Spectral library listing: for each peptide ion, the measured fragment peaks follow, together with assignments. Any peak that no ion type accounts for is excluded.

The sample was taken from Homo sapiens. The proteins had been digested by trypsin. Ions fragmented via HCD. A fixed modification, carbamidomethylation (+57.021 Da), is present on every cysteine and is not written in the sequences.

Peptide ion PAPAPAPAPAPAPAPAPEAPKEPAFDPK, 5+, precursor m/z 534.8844
mz = 141.102 intensity = 4731 annotation = a2
mz = 147.113 intensity = 757 annotation = y1
mz = 169.097 intensity = 7450 annotation = b2
mz = 199.108 intensity = 458 annotation = int PE-CO
mz = 226.155 intensity = 1398 annotation = y2-H2O
mz = 227.103 intensity = 1308 annotation = int PE
mz = 240.135 intensity = 873 annotation = int APA
mz = 244.166 intensity = 6757 annotation = y2
mz = 266.150 intensity = 2168 annotation = b3
mz = 298.140 intensity = 1483 annotation = int APE
mz = 309.193 intensity = 1523 annotation = a4
mz = 337.187 intensity = 9999 annotation = b4
mz = 395.193 intensity = 489 annotation = int PAPE
mz = 431.193 intensity = 849 annotation = int PAFD
mz = 466.230 intensity = 571 annotation = int PAPEA
mz = 477.282 intensity = 998 annotation = a6
mz = 505.278 intensity = 6508 annotation = b6
mz = 522.268 intensity = 454 annotation = y15+++
mz = 652.331 intensity = 569 annotation = int PEAPKE
mz = 663.342 intensity = 1860 annotation = y12++
mz = 673.367 intensity = 2417 annotation = b8
mz = 674.347 intensity = 929 annotation = y6
mz = 747.387 intensity = 1263 annotation = y14++
mz = 785.384 intensity = 1371 annotation = y7-H2O
mz = 831.432 intensity = 434 annotation = y16++
mz = 841.458 intensity = 1891 annotation = b10
mz = 1009.547 intensity = 465 annotation = b12
mz = 1028.542 intensity = 1290 annotation = y9
mz = 1325.675 intensity = 656 annotation = y12
Probability: 0.99

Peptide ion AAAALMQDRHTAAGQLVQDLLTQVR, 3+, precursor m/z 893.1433
mz = 115.086 intensity = 426 annotation = a2
mz = 143.081 intensity = 1110 annotation = b2
mz = 175.119 intensity = 2384 annotation = y1
mz = 187.143 intensity = 1267 annotation = int LT-CO
mz = 214.119 intensity = 1643 annotation = b3
mz = 215.138 intensity = 1102 annotation = int LT
mz = 257.160 intensity = 805 annotation = y2-NH3
mz = 274.186 intensity = 2347 annotation = y2
mz = 285.155 intensity = 1754 annotation = b4
mz = 370.244 intensity = 1010 annotation = a5
mz = 398.240 intensity = 1607 annotation = b5
mz = 402.246 intensity = 2346 annotation = y3
mz = 503.294 intensity = 5622 annotation = y4
mz = 529.279 intensity = 1001 annotation = b6
mz = 533.262 intensity = 381 annotation = b10++
mz = 583.788 intensity = 1121 annotation = b11++
mz = 610.301 intensity = 720 annotation = b12-H2O++
mz = 616.377 intensity = 4136 annotation = y5
mz = 619.307 intensity = 1318 annotation = b12++
mz = 654.828 intensity = 1852 annotation = b13++
mz = 683.337 intensity = 937 annotation = b14++
mz = 729.461 intensity = 4904 annotation = y6
mz = 747.366 intensity = 4454 annotation = b15++
mz = 772.370 intensity = 955 annotation = b8
mz = 794.903 intensity = 333 annotation = b16-H2O++
mz = 803.908 intensity = 3616 annotation = b16++
mz = 844.490 intensity = 5165 annotation = y7
mz = 853.445 intensity = 3352 annotation = b17++
mz = 887.475 intensity = 1609 annotation = prec-NH3+++
mz = 917.471 intensity = 1363 annotation = b18++
mz = 928.469 intensity = 983 annotation = b9
mz = 953.538 intensity = 702 annotation = y17++
mz = 954.538 intensity = 1022 annotation = y8-H2O
mz = 955.521 intensity = 419 annotation = y8-NH3
mz = 972.547 intensity = 9999 annotation = y8
mz = 974.985 intensity = 1484 annotation = b19++
mz = 1031.536 intensity = 781 annotation = b20++
mz = 1065.520 intensity = 696 annotation = b10
mz = 1071.615 intensity = 7618 annotation = y9
mz = 1075.083 intensity = 357 annotation = y19++
mz = 1088.076 intensity = 1819 annotation = b21++
mz = 1140.589 intensity = 1486 annotation = y20++
mz = 1166.556 intensity = 384 annotation = b11
mz = 1184.697 intensity = 2917 annotation = y10
mz = 1369.772 intensity = 1466 annotation = y12
mz = 1440.803 intensity = 1207 annotation = y13
Probability: 0.99

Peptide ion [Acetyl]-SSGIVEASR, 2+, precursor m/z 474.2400
mz = 130.050 intensity = 272 annotation = b1
mz = 158.092 intensity = 117 annotation = y1-NH3
mz = 175.119 intensity = 646 annotation = y1
mz = 199.071 intensity = 629 annotation = b2-H2O
mz = 229.119 intensity = 211 annotation = int VE
mz = 245.126 intensity = 161 annotation = y2-NH3
mz = 256.093 intensity = 3100 annotation = b3-H2O
mz = 258.146 intensity = 506 annotation = int SGI
mz = 262.151 intensity = 377 annotation = y2
mz = 274.103 intensity = 2671 annotation = b3
mz = 281.153 intensity = 113 annotation = y5++
mz = 316.161 intensity = 211 annotation = y3-NH3
mz = 333.188 intensity = 1687 annotation = y3
mz = 359.191 intensity = 489 annotation = a4
mz = 387.188 intensity = 855 annotation = b4
mz = 444.219 intensity = 348 annotation = y4-H2O
mz = 462.231 intensity = 3484 annotation = y4
mz = 486.257 intensity = 241 annotation = b5
mz = 543.290 intensity = 220 annotation = y5-H2O
mz = 561.299 intensity = 9999 annotation = y5
mz = 674.382 intensity = 1410 annotation = y6
mz = 731.404 intensity = 1245 annotation = y7
mz = 818.433 intensity = 369 annotation = y8
Probability: 0.90

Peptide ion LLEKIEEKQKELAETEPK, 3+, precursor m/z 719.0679
mz = 101.072 intensity = 835 annotation = imm Q
mz = 102.055 intensity = 898 annotation = imm E
mz = 129.102 intensity = 9999 annotation = y1-H2O
mz = 130.086 intensity = 948 annotation = y1-NH3
mz = 147.113 intensity = 1915 annotation = y1
mz = 199.180 intensity = 3291 annotation = a2
mz = 226.154 intensity = 1294 annotation = y2-H2O
mz = 227.175 intensity = 1666 annotation = b2
mz = 244.165 intensity = 5126 annotation = y2
mz = 355.197 intensity = 922 annotation = y3-H2O
mz = 371.229 intensity = 545 annotation = int LEK
mz = 474.257 intensity = 635 annotation = y4
mz = 674.333 intensity = 687 annotation = y6
mz = 779.896 intensity = 507 annotation = y13++
mz = 787.424 intensity = 702 annotation = y7
mz = 836.445 intensity = 606 annotation = y14++
mz = 900.500 intensity = 565 annotation = y15++
mz = 916.463 intensity = 1052 annotation = y8
mz = 956.514 intensity = 583 annotation = b16++
mz = 965.021 intensity = 455 annotation = y16++
mz = 965.514 intensity = 724 annotation = y16++ isotope
mz = 1044.559 intensity = 518 annotation = y9
Probability: 0.99

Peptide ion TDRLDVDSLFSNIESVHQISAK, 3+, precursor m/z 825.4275
mz = 120.082 intensity = 4866 annotation = imm F
mz = 129.103 intensity = 1223 annotation = y1-H2O
mz = 147.114 intensity = 1773 annotation = y1
mz = 218.151 intensity = 1348 annotation = y2
mz = 305.184 intensity = 5733 annotation = y3
mz = 342.197 intensity = 1059 annotation = y6++
mz = 349.153 intensity = 908 annotation = int FSN
mz = 418.269 intensity = 1543 annotation = y4
mz = 435.248 intensity = 1148 annotation = y8++
mz = 499.254 intensity = 524 annotation = b9-H2O++
mz = 499.769 intensity = 2074 annotation = y9++
mz = 508.262 intensity = 1362 annotation = b9++
mz = 546.329 intensity = 3028 annotation = y5
mz = 556.312 intensity = 1798 annotation = y10++
mz = 581.796 intensity = 2092 annotation = b10++
mz = 601.298 intensity = 1317 annotation = b5
mz = 613.337 intensity = 964 annotation = y11++
mz = 616.300 intensity = 856 annotation = b11-H2O++
mz = 616.808 intensity = 1241 annotation = b11-NH3++
mz = 625.311 intensity = 1262 annotation = b11++
mz = 656.850 intensity = 2347 annotation = y12++
mz = 673.326 intensity = 2320 annotation = b12-H2O++
mz = 682.330 intensity = 2484 annotation = b12++
mz = 683.395 intensity = 5507 annotation = y6
mz = 730.388 intensity = 1870 annotation = y13++
mz = 730.884 intensity = 2282 annotation = y13++ isotope
mz = 738.875 intensity = 3662 annotation = b13++
mz = 753.398 intensity = 1193 annotation = y20+++
mz = 753.738 intensity = 2190 annotation = y20+++ isotope
mz = 782.457 intensity = 1298 annotation = y7
mz = 803.390 intensity = 882 annotation = b14++
mz = 803.895 intensity = 1064 annotation = b14++ isotope
mz = 815.400 intensity = 2207 annotation = b7
mz = 819.426 intensity = 3278 annotation = prec-H2O+++
mz = 819.757 intensity = 9431 annotation = prec-NH3+++
mz = 830.447 intensity = 782 annotation = y15++
mz = 830.943 intensity = 1372 annotation = y15++ isotope
mz = 869.490 intensity = 5215 annotation = y8
mz = 884.414 intensity = 1096 annotation = b8-H2O
mz = 902.432 intensity = 3287 annotation = b8
mz = 964.974 intensity = 1188 annotation = b17++
mz = 965.482 intensity = 2433 annotation = b17++ isotope
mz = 998.533 intensity = 9999 annotation = y9
mz = 1015.513 intensity = 6596 annotation = b9
mz = 1029.012 intensity = 2539 annotation = b18++
mz = 1085.555 intensity = 3185 annotation = b19++
mz = 1111.630 intensity = 1784 annotation = y10
mz = 1120.564 intensity = 789 annotation = b20-NH3++
mz = 1156.083 intensity = 995 annotation = b21-NH3++
mz = 1162.575 intensity = 2061 annotation = b10
mz = 1225.671 intensity = 1372 annotation = y11
mz = 1249.624 intensity = 955 annotation = b11
mz = 1312.693 intensity = 1930 annotation = y12
mz = 1363.652 intensity = 2216 annotation = b12
mz = 1364.661 intensity = 2399 annotation = b12 isotope
Probability: 0.99